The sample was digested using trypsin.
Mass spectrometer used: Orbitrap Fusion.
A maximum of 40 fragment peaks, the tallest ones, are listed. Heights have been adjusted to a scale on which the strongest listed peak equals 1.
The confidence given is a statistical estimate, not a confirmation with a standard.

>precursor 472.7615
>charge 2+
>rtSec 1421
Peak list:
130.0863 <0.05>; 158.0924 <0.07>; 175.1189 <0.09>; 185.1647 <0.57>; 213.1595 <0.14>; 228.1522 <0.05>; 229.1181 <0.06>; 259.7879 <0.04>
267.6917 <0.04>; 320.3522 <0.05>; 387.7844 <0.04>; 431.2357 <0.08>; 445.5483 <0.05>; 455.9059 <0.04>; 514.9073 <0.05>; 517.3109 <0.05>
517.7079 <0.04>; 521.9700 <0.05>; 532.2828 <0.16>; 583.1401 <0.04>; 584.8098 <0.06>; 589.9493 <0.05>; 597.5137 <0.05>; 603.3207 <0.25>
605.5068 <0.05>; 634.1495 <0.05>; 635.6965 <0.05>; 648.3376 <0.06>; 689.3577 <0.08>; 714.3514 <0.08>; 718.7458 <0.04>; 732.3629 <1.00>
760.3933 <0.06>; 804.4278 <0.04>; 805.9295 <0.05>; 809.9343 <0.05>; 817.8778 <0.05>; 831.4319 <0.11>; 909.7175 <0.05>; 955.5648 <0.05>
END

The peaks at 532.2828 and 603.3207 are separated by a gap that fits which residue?
The gap is 71.0379, which matches alanine (A), residue mass 71.0371.

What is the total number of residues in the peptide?
A total of 9 residues.

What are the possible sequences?
#1 LVEATNAAR	0.99

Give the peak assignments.
158.09 y1-NH3+
175.12 y1+
185.16 a2+
213.16 b2+
229.12 internal VE
431.24 y4+
532.28 y5+
603.32 y6+
714.35 y7-H2O+
732.36 y7+
831.43 y8+

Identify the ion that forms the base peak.
At m/z 732.3629: y7+, corresponding to the last 7 residues (EATNAAR), charge 1+.

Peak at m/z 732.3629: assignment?
The signal at m/z 732.3629 corresponds to y7+, namely the last 7 residues (EATNAAR), charge 1+.

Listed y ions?
y1, y4, y5, y6, y7 and y8.